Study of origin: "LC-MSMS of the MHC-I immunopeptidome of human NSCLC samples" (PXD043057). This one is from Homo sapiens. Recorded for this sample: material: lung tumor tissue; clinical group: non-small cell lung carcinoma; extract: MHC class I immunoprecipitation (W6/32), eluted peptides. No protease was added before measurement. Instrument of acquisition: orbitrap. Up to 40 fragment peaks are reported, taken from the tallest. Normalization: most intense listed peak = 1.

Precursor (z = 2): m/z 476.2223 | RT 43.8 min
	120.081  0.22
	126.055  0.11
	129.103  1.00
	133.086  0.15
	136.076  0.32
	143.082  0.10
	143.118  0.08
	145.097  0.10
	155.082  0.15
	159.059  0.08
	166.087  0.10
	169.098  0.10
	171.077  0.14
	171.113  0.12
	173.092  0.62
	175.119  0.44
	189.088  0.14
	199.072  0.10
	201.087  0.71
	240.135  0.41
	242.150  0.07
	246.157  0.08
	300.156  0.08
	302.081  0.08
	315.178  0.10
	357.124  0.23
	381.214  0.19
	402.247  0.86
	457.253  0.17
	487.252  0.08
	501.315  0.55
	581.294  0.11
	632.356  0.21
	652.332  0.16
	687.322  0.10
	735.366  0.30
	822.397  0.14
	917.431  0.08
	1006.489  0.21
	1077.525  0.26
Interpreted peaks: y1 +R = 175.119, y2 +A = 246.157, y4 +GV = 402.247, y5 +V = 501.315, y6 +M = 632.356, y7 +C = 735.366, y8 +S = 822.397, b2-H2O = 199.072, b3-H2O = 302.081, a2 = 189.088
What it could be: {"ESCMVGVAR": 0.99}
Modifications: none
Elemental formula: C37H66N12O13S2
Calculated monoisotopic mass: 950.4314 Da
Error: -1.4 ppm
Explained intensity: 31%
Bond coverage: 7 of 8